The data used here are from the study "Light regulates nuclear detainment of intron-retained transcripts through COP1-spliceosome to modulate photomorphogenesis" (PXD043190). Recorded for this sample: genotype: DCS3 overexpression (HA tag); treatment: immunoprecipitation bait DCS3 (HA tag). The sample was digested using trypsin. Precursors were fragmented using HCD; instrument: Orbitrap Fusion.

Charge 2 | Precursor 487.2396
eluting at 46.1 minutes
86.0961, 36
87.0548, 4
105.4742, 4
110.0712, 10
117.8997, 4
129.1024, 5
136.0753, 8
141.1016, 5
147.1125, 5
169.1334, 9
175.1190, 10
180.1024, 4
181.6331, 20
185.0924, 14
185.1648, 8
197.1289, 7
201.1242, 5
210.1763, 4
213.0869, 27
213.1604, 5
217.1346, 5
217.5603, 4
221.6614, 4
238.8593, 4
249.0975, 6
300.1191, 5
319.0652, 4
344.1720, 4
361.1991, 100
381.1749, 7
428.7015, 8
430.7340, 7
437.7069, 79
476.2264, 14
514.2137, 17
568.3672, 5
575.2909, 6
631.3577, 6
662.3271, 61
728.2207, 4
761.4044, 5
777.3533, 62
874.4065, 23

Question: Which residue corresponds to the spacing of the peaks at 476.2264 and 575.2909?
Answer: The difference is 99.0645, which corresponds to valine (V), residue mass 99.0684.

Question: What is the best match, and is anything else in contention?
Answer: VPDSVDWR
Confidence in the match: 0.99

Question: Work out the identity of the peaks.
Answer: 175.1190 -> y1, 361.1991 -> y2, 476.2264 -> y3, 575.2909 -> y4, 662.3271 -> y5, 777.3533 -> y6, 874.4065 -> y7, 437.7069 -> y7^2, 197.1289 -> b2, 344.1720 -> y2-NH3, 428.7015 -> y7-H2O^2, 381.1749 -> b4-H2O, 169.1334 -> a2, 185.0924 -> int PD-CO, 213.0869 -> int PD, 300.1191 -> int PDS, 514.2137 -> int PDSVD

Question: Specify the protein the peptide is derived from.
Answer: At1g09850 (XBCP3, Q0WVJ5), residues 118 to 125; number of other genes with the same peptide: 5.

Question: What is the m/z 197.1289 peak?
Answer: m/z 197.1289, ion b2, the first 2 residues (VP), charge 1+.